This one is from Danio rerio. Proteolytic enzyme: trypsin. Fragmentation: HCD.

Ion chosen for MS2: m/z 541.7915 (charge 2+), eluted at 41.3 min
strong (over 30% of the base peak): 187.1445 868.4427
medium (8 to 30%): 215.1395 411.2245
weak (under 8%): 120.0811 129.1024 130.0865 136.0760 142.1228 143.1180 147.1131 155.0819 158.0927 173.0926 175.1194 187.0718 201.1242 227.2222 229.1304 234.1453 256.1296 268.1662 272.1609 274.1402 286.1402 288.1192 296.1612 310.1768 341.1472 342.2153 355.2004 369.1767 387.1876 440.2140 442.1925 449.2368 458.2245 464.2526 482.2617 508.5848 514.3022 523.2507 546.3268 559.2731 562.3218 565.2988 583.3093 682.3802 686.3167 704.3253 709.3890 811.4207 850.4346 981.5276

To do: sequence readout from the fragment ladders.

The precursor appears at m/z 541.7915 with charge 2+; its neutral mass is 1081.568 Da.

The y series goes from the C-terminus, and its starting value is water plus a proton (19.018):
y1 147.1131: +128.0953 = K
y2 310.1768: +163.0637 = Y
y3 411.2245: +101.0477 = T
y4 482.2617: +71.0372 = A
y5 583.3093: +101.0476 = T
y6 682.3802: +99.0709 = V
y7 811.4207: +129.0405 = E
y8 868.4427: +57.0220 = G
y9 981.5276: +113.0849 = L/I
MH+ - last y ion: 101.05 = T

In the b series, reading runs from the N-terminus and begins at a proton (1.007):
b2 215.1395: +214.1322 = possibly L/I + T
b3 272.1609: +57.0214 = G

The peptide in the match is TIGEVTATYK, at 1081.566 Da by calculation. The masses do not tell L from I, so that choice is not read from the ladders.

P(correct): 0.99
Fragment ions:
- 129.10: y_1-H2O
- 130.09: y_1-NH3
- 136.08: imm Y
- 147.11: y_1
- 155.08: int. TA-H2O
- 173.09: int. TA
- 187.07: int. GE
- 187.14: a_2
- 201.12: int. VT
- 215.14: b_2
- 256.13: int. TAT-H2O
- 272.16: b_3
- 274.14: int. TAT
- 286.14: int. GEV
- 310.18: y_2
- 387.19: int. GEVT
- 411.22: y_3
- 464.25: y_4-H2O
- 482.26: y_4
- 565.30: y_5-H2O
- 583.31: y_5
- 682.38: y_6
- 811.42: y_7
- 850.43: y_8-H2O
- 868.44: y_8
- 981.53: y_9